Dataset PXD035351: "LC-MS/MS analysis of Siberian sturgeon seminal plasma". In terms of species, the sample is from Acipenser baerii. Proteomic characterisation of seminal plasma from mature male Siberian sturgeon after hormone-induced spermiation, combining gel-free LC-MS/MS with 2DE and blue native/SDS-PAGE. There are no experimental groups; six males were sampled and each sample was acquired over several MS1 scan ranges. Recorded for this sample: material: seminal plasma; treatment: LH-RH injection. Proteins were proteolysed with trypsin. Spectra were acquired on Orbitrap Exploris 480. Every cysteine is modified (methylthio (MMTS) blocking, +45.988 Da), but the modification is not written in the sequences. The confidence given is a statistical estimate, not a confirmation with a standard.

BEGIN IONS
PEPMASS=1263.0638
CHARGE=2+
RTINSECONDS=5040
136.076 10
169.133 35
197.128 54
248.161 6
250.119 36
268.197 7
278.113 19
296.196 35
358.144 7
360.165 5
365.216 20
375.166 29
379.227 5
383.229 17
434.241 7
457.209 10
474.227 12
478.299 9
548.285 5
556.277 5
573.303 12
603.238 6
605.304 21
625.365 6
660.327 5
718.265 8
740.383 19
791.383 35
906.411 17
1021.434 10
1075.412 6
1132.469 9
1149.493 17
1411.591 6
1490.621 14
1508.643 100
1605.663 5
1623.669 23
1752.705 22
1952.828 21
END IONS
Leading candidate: NYPVVSIEDPFDQDDWGNWTK [99%]
Modifications: none | Chemical formula: C115H157N27O38 | Calculated mass: 2524.1183 Da | Mass error: -2.1 ppm | Intensity explained: 85% | Backbone bonds with an ion: 15 of 20 | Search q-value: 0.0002 | Precursor neutral mass: 2524.113 Da | Order not shown by the fragments: N1-Y2, S6-I7, F11-D12, T20-K21
Peak annotations: immonium Y at 136.076; internal-PV-CO at 169.133; internal-PV at 197.128; y2 at 248.161; a2 at 250.119; b2 at 278.113; internal-PVV at 296.196; b3 at 375.166; internal-PVVS at 383.229; y3 at 434.241; b4-NH3 at 457.209; y4 at 548.285; b5-NH3 at 556.277; b5 at 573.303; internal-PFDQD at 603.238; y5 at 605.304; internal-PFDQDD at 718.265; y6 at 791.383; y7 at 906.411; y8 at 1021.434; y9-NH3 at 1132.469; y9 at 1149.493; y11 at 1411.591; y12-H2O at 1490.621; y12 at 1508.643; y13-H2O at 1605.663; y13 at 1623.669; y14 at 1752.705; y16 at 1952.828